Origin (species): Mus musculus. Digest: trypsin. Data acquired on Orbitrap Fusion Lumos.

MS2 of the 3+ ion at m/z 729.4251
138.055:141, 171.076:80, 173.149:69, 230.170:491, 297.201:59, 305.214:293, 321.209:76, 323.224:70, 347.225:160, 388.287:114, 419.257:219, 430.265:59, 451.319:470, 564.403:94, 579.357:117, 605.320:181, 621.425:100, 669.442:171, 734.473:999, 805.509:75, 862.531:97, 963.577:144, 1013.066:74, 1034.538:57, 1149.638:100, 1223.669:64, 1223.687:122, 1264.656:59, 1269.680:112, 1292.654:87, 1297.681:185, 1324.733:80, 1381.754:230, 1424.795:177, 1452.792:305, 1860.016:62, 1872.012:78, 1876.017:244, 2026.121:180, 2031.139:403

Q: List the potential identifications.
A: [TMTpro]-NGEK[TMTpro]GETGAP[Oxidation]GLK[TMTpro]
ID confidence: 0.90
Close rivals: none found

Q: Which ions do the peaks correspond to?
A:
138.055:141 unassigned, 171.076:80 P[Oxidation]G internal, 173.149:69 unassigned, 230.170:491 unassigned, 297.201:59 unassigned, 305.214:293 cleaved tag, 321.209:76 unassigned, 323.224:70 unassigned, 347.225:160 unassigned, 388.287:114 unassigned, 419.257:219 b1, 430.265:59 unassigned, 451.319:470 y1, 564.403:94 y2, 579.357:117 unassigned, 605.320:181 b3, 621.425:100 y3, 669.442:171 unassigned, 734.473:999 y4, 805.509:75 y5, 862.531:97 y6, 963.577:144 y7, 1013.066:74 unassigned, 1034.538:57 unassigned, 1149.638:100 y9, 1223.669:64 unassigned, 1223.687:122 b6, 1264.656:59 unassigned, 1269.680:112 unassigned, 1292.654:87 unassigned, 1297.681:185 unassigned, 1324.733:80 b7, 1381.754:230 b8, 1424.795:177 a9, 1452.792:305 b9, 1860.016:62 unassigned, 1872.012:78 unassigned, 1876.017:244 unassigned, 2026.121:180 unassigned, 2031.139:403 unassigned

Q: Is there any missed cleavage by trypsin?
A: 1, namely after K4.